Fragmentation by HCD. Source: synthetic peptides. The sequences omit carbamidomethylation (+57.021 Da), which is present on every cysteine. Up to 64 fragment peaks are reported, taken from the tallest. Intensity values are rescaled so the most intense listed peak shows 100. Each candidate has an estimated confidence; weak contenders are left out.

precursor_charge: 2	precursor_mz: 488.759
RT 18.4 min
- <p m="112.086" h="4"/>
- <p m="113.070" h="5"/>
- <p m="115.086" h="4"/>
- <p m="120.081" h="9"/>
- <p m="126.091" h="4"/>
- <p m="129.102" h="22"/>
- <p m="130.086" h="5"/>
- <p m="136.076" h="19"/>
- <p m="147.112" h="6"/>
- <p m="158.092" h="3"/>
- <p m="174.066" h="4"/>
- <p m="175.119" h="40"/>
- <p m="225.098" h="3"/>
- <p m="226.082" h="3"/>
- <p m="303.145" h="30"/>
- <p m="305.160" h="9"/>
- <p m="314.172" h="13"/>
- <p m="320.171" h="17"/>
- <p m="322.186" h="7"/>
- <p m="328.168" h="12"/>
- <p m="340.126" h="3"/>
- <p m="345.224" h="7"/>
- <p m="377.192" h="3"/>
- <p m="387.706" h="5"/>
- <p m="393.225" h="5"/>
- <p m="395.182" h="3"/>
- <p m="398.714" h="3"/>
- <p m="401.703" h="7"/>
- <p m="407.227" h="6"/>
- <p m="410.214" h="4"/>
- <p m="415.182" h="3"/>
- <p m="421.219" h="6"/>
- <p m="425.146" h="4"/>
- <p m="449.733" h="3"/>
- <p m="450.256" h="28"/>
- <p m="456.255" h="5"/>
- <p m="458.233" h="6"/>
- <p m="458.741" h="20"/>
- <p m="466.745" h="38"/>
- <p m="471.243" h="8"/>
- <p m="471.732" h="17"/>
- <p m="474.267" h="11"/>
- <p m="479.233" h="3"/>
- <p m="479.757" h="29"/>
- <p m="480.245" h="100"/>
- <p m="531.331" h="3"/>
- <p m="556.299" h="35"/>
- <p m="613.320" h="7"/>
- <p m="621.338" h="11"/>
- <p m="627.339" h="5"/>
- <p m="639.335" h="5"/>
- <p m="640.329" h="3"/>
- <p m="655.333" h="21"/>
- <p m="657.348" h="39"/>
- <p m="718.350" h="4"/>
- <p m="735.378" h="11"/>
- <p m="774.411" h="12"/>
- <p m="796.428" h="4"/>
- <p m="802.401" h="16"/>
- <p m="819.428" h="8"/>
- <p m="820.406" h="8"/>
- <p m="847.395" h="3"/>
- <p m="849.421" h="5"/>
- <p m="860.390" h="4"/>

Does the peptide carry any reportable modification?
No.

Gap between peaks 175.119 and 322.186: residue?
The match is phenylalanine (F): gap 147.067, residue mass 147.068.

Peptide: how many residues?
The peptide has 7 residues.

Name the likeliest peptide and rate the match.
YRTPHFR, very likely, 95%

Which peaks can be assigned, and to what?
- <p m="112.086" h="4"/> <R-NH3 immonium>
- <p m="113.070" h="5"/> <unassigned>
- <p m="115.086" h="4"/> <unassigned>
- <p m="120.081" h="9"/> <F immonium>
- <p m="126.091" h="4"/> <unassigned>
- <p m="129.102" h="22"/> <unassigned>
- <p m="130.086" h="5"/> <unassigned>
- <p m="136.076" h="19"/> <Y immonium>
- <p m="147.112" h="6"/> <unassigned>
- <p m="158.092" h="3"/> <y1-NH3>
- <p m="174.066" h="4"/> <unassigned>
- <p m="175.119" h="40"/> <y1>
- <p m="225.098" h="3"/> <unassigned>
- <p m="226.082" h="3"/> <unassigned>
- <p m="303.145" h="30"/> <b2-NH3>
- <p m="305.160" h="9"/> <y2-NH3>
- <p m="314.172" h="13"/> <unassigned>
- <p m="320.171" h="17"/> <b2>
- <p m="322.186" h="7"/> <y2>
- <p m="328.168" h="12"/> <b5++>
- <p m="340.126" h="3"/> <unassigned>
- <p m="345.224" h="7"/> <unassigned>
- <p m="377.192" h="3"/> <unassigned>
- <p m="387.706" h="5"/> <unassigned>
- <p m="393.225" h="5"/> <a3>
- <p m="395.182" h="3"/> <unassigned>
- <p m="398.714" h="3"/> <y6-NH3++>
- <p m="401.703" h="7"/> <b6++>
- <p m="407.227" h="6"/> <y6++>
- <p m="410.214" h="4"/> <unassigned>
- <p m="415.182" h="3"/> <unassigned>
- <p m="421.219" h="6"/> <b3>
- <p m="425.146" h="4"/> <unassigned>
- <p m="449.733" h="3"/> <unassigned>
- <p m="450.256" h="28"/> <unassigned>
- <p m="456.255" h="5"/> <unassigned>
- <p m="458.233" h="6"/> <unassigned>
- <p m="458.741" h="20"/> <unassigned>
- <p m="466.745" h="38"/> <unassigned>
- <p m="471.243" h="8"/> <unassigned>
- <p m="471.732" h="17"/> <unassigned>
- <p m="474.267" h="11"/> <unassigned>
- <p m="479.233" h="3"/> <unassigned>
- <p m="479.757" h="29"/> <p-H2O++>
- <p m="480.245" h="100"/> <p-NH3++>
- <p m="531.331" h="3"/> <unassigned>
- <p m="556.299" h="35"/> <y4>
- <p m="613.320" h="7"/> <unassigned>
- <p m="621.338" h="11"/> <unassigned>
- <p m="627.339" h="5"/> <a5>
- <p m="639.335" h="5"/> <y5-H2O>
- <p m="640.329" h="3"/> <unassigned>
- <p m="655.333" h="21"/> <b5>
- <p m="657.348" h="39"/> <y5>
- <p m="718.350" h="4"/> <unassigned>
- <p m="735.378" h="11"/> <unassigned>
- <p m="774.411" h="12"/> <unassigned>
- <p m="796.428" h="4"/> <y6-NH3>
- <p m="802.401" h="16"/> <b6>
- <p m="819.428" h="8"/> <unassigned>
- <p m="820.406" h="8"/> <unassigned>
- <p m="847.395" h="3"/> <unassigned>
- <p m="849.421" h="5"/> <unassigned>
- <p m="860.390" h="4"/> <unassigned>

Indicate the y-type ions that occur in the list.
y1, y2, y4, y5 and y6.

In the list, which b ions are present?
b2, b3, b5 and b6.